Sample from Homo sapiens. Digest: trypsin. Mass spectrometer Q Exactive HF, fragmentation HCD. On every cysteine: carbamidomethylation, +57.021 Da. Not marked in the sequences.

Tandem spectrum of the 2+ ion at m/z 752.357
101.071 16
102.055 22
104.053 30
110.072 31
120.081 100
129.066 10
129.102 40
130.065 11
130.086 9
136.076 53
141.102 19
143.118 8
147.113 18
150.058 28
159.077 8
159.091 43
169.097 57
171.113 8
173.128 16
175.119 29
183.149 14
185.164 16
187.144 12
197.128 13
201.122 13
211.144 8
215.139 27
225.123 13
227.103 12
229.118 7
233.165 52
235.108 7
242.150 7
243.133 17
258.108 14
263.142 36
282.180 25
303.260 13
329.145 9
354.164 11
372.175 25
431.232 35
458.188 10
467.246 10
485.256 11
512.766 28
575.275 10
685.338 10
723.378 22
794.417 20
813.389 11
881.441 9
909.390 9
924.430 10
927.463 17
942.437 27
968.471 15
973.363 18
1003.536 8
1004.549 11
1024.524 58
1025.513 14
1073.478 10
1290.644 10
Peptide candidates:
* EIEIAEQEMPALM, firm
Explained intensity: 30%
Taxon: Homo sapiens
Measured neutral mass: 1502.699 Da
Specificity: one end was not made by the enzyme
Residues the ladder does not order: E1-I2, A5-E6, P10-A11
Fragment matches:
imm(Q) 101.071
a1 102.055
imm(M) 104.053
y1 150.058
a2 215.139
b2-H2O 225.123
b2 243.133
y2 263.142
int(PAL) 282.180
int(AEQ) 329.145
b3-H2O 354.164
b3 372.175
y4 431.232
int(AEQE) 458.188
b4-H2O 467.246
b4 485.256
b6 685.338
b7 813.389
b8-H2O 924.430
b8 942.437
b9 1073.478